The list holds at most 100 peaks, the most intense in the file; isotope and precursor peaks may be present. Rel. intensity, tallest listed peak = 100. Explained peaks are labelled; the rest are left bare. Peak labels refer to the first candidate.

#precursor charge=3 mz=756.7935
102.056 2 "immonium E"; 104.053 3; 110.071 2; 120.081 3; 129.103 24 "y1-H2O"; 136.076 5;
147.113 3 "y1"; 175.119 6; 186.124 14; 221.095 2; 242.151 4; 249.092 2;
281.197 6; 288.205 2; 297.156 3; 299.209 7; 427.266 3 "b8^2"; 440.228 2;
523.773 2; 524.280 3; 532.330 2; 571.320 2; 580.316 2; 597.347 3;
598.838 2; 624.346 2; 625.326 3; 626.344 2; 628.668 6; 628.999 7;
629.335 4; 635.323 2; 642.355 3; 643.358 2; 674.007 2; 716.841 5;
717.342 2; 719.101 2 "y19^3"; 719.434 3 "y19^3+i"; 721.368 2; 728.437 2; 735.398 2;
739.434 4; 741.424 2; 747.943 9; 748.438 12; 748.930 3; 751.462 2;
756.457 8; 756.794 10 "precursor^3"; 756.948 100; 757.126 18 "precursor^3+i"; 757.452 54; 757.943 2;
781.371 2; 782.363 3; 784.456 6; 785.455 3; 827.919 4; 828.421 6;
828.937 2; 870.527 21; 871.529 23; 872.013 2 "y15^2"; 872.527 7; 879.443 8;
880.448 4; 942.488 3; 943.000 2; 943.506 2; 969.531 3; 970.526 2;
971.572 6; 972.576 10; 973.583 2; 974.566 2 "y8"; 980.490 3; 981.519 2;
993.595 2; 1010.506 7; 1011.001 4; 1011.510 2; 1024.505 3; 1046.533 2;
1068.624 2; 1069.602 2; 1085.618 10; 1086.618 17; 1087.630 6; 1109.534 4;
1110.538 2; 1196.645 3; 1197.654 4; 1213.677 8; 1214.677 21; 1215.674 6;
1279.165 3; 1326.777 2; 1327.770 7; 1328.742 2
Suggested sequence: IGINKVLDSLKLQKLEISEK (60%); alternatively something unlisted (40%)
Measured neutral mass: 2267.359 Da

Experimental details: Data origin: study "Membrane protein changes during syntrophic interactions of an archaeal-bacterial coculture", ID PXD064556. The study covers Nitratidesulfovibrio vulgaris str. Hildenborough and Methanococcus maripaludis S2. Sample conditions: treatment: monoculture; material: whole cells; medium: CCMA medium, anaerobic, 37 °C; time: stationary phase. Cleaved with trypsin. Run on Orbitrap Exploris 480, fragmented with HCD.